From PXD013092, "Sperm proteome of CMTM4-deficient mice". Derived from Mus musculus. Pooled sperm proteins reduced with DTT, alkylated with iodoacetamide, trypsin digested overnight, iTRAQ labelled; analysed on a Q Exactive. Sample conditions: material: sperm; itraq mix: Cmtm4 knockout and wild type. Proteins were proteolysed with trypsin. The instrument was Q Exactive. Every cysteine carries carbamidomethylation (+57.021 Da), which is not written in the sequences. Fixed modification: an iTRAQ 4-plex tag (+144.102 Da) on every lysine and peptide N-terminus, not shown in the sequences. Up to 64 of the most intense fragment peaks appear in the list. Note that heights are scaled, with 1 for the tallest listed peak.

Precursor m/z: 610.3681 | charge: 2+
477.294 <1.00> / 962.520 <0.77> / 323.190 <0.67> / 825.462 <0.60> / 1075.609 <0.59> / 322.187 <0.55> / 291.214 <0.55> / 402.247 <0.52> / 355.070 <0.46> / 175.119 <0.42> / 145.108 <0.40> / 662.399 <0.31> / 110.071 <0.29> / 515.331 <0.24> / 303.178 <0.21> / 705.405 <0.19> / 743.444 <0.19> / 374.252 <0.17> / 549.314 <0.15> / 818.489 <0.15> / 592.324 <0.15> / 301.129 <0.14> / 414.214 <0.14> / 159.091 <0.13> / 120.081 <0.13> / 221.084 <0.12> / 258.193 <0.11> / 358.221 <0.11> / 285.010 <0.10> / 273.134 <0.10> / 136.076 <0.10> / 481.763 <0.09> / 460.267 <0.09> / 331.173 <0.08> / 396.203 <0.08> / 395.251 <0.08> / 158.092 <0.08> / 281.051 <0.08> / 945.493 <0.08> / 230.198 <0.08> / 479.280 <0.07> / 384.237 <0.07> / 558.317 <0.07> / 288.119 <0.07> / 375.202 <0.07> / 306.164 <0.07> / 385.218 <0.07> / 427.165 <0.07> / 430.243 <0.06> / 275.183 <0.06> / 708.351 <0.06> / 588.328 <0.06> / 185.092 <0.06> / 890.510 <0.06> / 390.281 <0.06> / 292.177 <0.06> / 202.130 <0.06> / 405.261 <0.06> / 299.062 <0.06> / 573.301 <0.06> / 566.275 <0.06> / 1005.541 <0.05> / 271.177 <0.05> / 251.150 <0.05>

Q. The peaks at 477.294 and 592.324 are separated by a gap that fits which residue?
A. The gap amounts to 115.030; the matching residue is aspartate (D) at residue mass 115.027.

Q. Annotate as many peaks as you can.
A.
m/z 477.294: y2
m/z 291.214: y1
m/z 402.247: b3
m/z 145.108: intact tag
m/z 515.331: b4
m/z 303.178: b2
m/z 705.405: y4
m/z 743.444: b6
m/z 374.252: a3
m/z 818.489: y5
m/z 592.324: y3
m/z 159.091: imm W
m/z 460.267: y2-NH3
m/z 384.237: b3-H2O
m/z 275.183: a2
m/z 202.130: b1

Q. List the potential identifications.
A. GTVILDWK, probability 0.99

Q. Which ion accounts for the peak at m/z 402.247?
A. m/z 402.247 represents b3, namely the first 3 residues (GTV), charge 1+.

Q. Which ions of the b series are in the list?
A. b1, b2, b3, b4 and b6.